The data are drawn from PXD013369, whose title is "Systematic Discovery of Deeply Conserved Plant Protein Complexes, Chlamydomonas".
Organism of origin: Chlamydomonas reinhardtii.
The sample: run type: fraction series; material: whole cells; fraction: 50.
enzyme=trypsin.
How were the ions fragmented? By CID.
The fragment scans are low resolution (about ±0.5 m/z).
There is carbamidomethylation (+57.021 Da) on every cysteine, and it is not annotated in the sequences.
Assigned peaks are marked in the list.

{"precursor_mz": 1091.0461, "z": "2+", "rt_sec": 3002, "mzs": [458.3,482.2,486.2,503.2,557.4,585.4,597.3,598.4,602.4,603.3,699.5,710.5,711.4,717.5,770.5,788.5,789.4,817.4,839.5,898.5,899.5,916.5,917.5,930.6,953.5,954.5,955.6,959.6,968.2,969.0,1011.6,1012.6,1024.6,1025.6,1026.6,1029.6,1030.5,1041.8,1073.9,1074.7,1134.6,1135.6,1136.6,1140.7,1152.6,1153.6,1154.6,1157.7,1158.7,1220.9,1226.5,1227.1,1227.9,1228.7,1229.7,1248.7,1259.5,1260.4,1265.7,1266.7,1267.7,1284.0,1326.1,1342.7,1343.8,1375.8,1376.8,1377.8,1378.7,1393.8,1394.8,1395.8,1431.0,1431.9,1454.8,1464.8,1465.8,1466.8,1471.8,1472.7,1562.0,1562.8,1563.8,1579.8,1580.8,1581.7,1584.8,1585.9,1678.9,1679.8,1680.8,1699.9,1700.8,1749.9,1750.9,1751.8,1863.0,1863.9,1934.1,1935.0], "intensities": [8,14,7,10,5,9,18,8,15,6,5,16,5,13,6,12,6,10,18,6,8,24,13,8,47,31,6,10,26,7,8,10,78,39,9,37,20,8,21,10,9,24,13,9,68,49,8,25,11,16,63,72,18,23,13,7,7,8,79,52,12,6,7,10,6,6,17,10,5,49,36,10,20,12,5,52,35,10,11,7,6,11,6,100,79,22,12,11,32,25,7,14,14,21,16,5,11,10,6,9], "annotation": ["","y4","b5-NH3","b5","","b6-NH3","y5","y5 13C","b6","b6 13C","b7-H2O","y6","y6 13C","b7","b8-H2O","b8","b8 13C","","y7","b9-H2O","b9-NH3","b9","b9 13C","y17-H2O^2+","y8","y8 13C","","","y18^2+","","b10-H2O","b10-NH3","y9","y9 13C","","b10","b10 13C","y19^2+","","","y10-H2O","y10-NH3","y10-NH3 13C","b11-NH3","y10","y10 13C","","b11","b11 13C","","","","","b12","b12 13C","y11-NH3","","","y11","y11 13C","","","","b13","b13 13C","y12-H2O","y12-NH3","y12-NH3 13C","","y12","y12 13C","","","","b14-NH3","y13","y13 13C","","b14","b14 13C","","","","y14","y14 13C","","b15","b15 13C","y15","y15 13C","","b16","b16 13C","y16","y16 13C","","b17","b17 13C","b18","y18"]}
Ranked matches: {"VFGQAVDAQLQANELDYATK": 0.99}
Mods: none | Chemical formula: C96H149N25O33 | Calculated monoisotopic mass: 2180.0750 Da | Error: +1.2 ppm | Intensity explained: 78% | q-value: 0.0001 | From protein: ATP-dependent Clp protease proteolytic subunit (CHLRE_14g619100v5, A0A2K3CXW8) | Location: 314-333 | Organism: Chlamydomonas reinhardtii | Residues whose order the peaks leave open: G3-Q4, T19-K20